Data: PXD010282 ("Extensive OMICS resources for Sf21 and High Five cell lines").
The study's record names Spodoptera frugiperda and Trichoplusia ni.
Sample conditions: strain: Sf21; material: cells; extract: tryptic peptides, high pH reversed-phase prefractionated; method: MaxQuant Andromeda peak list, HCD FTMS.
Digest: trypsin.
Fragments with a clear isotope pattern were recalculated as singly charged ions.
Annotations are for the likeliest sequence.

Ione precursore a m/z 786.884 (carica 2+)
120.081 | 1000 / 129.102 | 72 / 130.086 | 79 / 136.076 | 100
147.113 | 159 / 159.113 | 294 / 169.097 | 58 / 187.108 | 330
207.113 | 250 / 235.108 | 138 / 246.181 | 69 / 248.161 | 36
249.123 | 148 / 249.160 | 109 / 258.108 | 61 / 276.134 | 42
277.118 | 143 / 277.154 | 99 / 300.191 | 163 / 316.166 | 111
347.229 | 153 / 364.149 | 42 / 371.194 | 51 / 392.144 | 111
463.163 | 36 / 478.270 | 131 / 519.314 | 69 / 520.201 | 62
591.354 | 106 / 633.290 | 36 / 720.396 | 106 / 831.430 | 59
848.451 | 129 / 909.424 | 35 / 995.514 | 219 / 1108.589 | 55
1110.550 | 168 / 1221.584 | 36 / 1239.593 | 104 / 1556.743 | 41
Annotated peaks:
- y1 +K, 147.113
- y2 +V, 246.181
- y3 +T, 347.229
- y4 +M, 478.270
- y5 +L, 591.354
- y6 +E, 720.396
- y7 +Q, 848.451
- y8 +F, 995.514
- y9 +D, 1110.550
- y10 +E, 1239.593
- b2 +VS, 187.108
- y1-H2O, 129.102
- y1-NH3, 130.086
- y7-NH3, 831.430
- y10-H2O, 1221.584
- b2-H2O, 169.097
- b3-H2O, 316.166
- a2, 159.113
- int SF-CO, 207.113
- int SF, 235.108
- int FE-CO, 249.123
- int QE, 258.108
- int FQ, 276.134
- int FE, 277.118
- int SFE, 364.149
- int QEL, 371.194
- int FED, 392.144
- int EDFQ, 520.201
- immonium F, 120.081
Assignment: VSFEDFQELMTVK (almost certain, 99%)
Elemental formula: C71H109N15O23S | Calculated monoisotopic mass: 1571.7541 Da | Explained intensity: 85% | Backbone bonds with an ion: 11 of 12 | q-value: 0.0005